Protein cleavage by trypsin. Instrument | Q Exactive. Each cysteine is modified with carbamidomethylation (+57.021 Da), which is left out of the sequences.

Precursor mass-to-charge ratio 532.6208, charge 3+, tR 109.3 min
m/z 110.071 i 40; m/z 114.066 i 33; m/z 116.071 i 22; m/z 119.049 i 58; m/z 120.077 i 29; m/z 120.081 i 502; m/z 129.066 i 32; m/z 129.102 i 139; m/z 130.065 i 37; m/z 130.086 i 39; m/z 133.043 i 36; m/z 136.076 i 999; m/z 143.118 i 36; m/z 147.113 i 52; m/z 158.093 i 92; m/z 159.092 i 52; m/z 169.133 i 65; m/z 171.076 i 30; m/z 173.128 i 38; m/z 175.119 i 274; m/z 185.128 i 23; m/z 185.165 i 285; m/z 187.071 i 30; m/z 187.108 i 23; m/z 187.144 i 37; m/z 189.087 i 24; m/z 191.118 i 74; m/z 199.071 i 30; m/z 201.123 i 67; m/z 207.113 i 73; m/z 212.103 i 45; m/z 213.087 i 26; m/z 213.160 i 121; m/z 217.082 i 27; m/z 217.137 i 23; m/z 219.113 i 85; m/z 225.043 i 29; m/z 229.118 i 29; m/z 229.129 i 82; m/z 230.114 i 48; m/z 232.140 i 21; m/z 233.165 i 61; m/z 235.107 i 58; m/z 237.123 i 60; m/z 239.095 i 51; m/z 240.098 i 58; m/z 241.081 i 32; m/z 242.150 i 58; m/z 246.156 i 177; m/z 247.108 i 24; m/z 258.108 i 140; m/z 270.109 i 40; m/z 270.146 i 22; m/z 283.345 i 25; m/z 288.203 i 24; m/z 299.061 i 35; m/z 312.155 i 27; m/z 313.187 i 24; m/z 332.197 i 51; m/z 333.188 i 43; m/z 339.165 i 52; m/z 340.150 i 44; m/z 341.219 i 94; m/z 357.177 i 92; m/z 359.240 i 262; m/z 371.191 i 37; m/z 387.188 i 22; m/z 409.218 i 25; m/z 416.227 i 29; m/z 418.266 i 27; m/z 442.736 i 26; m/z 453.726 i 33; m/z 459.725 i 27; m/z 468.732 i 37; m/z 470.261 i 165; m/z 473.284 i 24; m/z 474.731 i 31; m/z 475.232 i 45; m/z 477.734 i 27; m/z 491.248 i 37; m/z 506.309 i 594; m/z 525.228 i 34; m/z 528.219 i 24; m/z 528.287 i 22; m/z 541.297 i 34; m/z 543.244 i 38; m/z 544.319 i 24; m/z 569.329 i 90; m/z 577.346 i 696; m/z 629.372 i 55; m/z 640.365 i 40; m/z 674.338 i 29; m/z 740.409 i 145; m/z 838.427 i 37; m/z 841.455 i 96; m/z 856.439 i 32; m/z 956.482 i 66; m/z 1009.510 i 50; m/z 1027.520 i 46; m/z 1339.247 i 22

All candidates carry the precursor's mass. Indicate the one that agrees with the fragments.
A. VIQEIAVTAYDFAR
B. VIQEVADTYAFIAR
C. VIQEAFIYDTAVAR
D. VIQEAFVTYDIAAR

B, sequence VIQEVADTYAFIAR. How many b and y ions does each candidate match? 5 for A, 15 for B, 7 for C and 7 for D.

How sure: confident
Interpreted peaks:
  120.081 F immonium
  136.076 Y immonium
  158.093 y1-NH3
  175.119 y1
  185.128 int IA
  185.165 a2
  187.071 int AD
  189.087 int DT-CO
  191.118 int AF-CO
  199.071 int DT-H2O
  201.123 int EV-CO
  207.113 int YA-CO
  213.160 b2
  217.082 int DT
  219.113 int AF
  229.118 int EV
  229.129 y2-NH3
  230.114 int QE-CO
  235.107 int YA
  240.098 int QE-H2O
  242.150 int IQ
  246.156 y2
  258.108 int QE
  332.197 int AFI
  339.165 int QEV-H2O
  341.219 b3
  357.177 int QEV
  359.240 y3
  371.191 int IQE
  387.188 int VADT
  470.261 b4
  506.309 y4
  569.329 b5
  577.346 y5
  640.365 b6
  740.409 y6
  838.427 b8-H2O
  841.455 y7
  856.439 b8
  956.482 y8
  1009.510 y9-H2O
  1027.520 y9